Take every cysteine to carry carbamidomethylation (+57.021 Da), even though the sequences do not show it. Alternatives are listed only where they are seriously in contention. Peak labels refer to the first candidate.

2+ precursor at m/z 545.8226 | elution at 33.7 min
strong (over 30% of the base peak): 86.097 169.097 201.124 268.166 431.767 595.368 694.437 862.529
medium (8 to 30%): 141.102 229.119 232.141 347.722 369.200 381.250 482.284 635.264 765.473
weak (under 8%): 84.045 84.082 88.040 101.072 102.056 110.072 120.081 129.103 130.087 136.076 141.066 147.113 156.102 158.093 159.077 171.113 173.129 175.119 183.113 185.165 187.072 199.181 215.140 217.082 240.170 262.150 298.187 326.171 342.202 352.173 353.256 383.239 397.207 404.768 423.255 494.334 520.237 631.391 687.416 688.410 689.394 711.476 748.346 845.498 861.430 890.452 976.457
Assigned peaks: 175.12: y1 +R, 232.14: y2 +G, 369.20: y3 +H, 482.28: y4 +I, 595.37: y5 +I, 298.19: y5++, 694.44: y6 +V, 347.72: y6++, 765.47: y7 +A, 383.24: y7++, 862.53: y8 +P, 431.77: y8++, 229.12: b2 +DI, 326.17: b3 +P, 397.21: b4 +A, 158.09: y1-NH3, 352.17: y3-NH3, 845.50: y8-NH3, 423.26: y8-NH3++, 88.04: a1, 201.12: a2, 141.10: internal PA-CO, 169.10: internal PA, 171.11: internal AV, 268.17: internal PAV, 381.25: internal IPAV, 494.33: internal PAVII, 631.39: internal PAVIIH, 86.10: Imm-L/I, 110.07: Imm-H
Proposed sequence: DIPAVIIHGR
Assignment confidence: near certain, 99%
Modifications: none
Formula: C49H83N15O13
Error: +1.1 ppm
Matched intensity: 85%
Cleavages seen: 8 of 9
Protein's organism: Photorhabdus laumondii
Neutral mass: 1089.631 Da

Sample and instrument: Origin (species): Photorhabdus laumondii. Protein cleavage by trypsin. Mass spectrometer: Q Exactive.